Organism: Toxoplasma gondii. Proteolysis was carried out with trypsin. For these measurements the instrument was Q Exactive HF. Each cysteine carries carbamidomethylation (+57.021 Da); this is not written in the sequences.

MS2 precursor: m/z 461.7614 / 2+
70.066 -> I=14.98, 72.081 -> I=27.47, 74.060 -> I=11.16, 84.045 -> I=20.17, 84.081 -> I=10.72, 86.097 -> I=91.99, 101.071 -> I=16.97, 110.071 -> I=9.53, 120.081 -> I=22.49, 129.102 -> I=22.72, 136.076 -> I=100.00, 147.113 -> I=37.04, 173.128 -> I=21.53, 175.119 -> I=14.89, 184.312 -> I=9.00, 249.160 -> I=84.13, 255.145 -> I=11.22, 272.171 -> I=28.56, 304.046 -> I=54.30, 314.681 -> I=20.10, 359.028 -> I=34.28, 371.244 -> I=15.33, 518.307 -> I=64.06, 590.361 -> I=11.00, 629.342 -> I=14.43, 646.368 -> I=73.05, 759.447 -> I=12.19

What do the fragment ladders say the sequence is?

Converting the precursor at m/z 461.7614 (2+) to neutral mass gives 921.508 Da.

y series, C-terminal end first, starting from the mass of water plus a proton (19.018):
y1 175.119: +156.101 = R
y2 272.171: +97.052 = P
y3 371.244: +99.073 = V
y4 518.307: +147.063 = F
y5 646.368: +128.061 = Q
y6 759.447: +113.079 = L/I
Step from the last y ion to MH+: 163.07 = Y

The match is YLQFVPR (calculated mass 921.507 Da). Caveat: nothing in these steps tells L from I.

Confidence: 0.99
Identified fragments: 136.08 is immonium Y | 86.10 is immonium L/I | 249.16 is a2 | 646.37 is y5 | 518.31 is y4 | 272.17 is y2 | 72.08 is immonium V | 120.08 is immonium F | 84.05 is immonium Q-NH3 | 101.07 is immonium Q | 371.24 is y3 | 70.07 is immonium P | 175.12 is y1 | 629.34 is y5-NH3 | 759.45 is y6 | 255.15 is y2-NH3